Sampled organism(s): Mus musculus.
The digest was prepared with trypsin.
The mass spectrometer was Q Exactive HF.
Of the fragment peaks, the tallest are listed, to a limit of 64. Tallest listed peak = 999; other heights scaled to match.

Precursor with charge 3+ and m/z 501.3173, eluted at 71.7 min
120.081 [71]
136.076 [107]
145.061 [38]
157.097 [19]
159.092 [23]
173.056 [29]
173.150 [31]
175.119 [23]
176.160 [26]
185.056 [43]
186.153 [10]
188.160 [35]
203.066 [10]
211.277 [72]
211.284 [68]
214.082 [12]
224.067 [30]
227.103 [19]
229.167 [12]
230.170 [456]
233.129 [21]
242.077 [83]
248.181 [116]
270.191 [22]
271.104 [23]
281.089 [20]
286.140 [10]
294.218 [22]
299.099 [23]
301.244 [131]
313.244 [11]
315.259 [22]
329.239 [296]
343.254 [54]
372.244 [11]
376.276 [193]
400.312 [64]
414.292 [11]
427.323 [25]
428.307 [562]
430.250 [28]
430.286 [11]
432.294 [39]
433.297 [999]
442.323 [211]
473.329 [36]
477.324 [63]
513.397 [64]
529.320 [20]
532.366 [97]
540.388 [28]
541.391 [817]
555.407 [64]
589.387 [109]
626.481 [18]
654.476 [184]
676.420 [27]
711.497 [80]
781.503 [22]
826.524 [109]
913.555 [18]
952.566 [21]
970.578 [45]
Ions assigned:
- 376.276: y1 +K(tmt)
- 433.297: y2 +G
- 532.366: y3 +V
- 589.387: y4 +G
- 676.420: y5 +S
- 329.239: b1 +(tmt)-V
- 428.307: b2 +V
- 541.391: b3 +L
- 654.476: b4 +I
- 711.497: b5 +G
- 826.524: b6 +D
- 913.555: b7 +S
- 970.578: b8 +G
- 952.566: b8-H2O
- 301.244: a1
- 400.312: a2
- 513.397: a3
- 626.481: a4
- 145.061: int(SG)
- 157.097: int(GV)
- 173.056: int(GD)
- 185.056: int(DS-H2O)
- 203.066: int(DS)
- 286.140: int(IGD)
- 230.170: cleaved tag
Match: (tmt)-VVLIGDSGVGK(tmt)
How sure: 80%
Other possibilities: (tmt)-VLVLGDSGVGK(tmt) [20%]
Another sequence also explains some of the peaks.